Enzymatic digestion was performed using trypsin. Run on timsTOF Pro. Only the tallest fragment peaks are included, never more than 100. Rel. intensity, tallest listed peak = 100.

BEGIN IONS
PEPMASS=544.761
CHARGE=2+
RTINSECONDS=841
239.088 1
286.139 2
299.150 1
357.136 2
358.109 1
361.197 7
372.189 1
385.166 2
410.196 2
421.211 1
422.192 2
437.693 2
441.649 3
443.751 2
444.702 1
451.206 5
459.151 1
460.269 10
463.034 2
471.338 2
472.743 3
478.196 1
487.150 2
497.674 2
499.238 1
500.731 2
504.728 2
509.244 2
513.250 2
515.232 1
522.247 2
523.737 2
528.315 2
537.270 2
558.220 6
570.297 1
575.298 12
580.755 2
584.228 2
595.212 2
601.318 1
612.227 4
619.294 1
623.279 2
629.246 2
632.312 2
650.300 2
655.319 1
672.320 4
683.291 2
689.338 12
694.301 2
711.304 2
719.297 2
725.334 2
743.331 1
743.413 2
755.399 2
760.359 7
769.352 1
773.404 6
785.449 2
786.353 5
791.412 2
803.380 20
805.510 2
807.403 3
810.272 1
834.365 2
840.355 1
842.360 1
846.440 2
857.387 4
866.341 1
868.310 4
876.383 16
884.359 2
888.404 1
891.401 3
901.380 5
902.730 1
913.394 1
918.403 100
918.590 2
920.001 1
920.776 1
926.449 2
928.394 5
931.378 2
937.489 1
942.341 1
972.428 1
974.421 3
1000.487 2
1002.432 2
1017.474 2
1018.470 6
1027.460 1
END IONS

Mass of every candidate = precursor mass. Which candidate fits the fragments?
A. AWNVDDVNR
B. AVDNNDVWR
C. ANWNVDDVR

Answer B: AVDNNDVWR. Ion types: b and y; matched: 2 for A, 10 for B and 2 for C.

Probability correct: 99%
Labelled peaks:
361.197  y2
460.269  y3
575.298  y4
689.338  y5
803.380  y6
918.403  y7
1017.474  y8
509.244  y8++
286.139  b3
629.246  b6
672.320  y5-NH3
786.353  y6-NH3
901.380  y7-NH3
500.731  y8-NH3++
612.227  b6-NH3
711.304  b7-NH3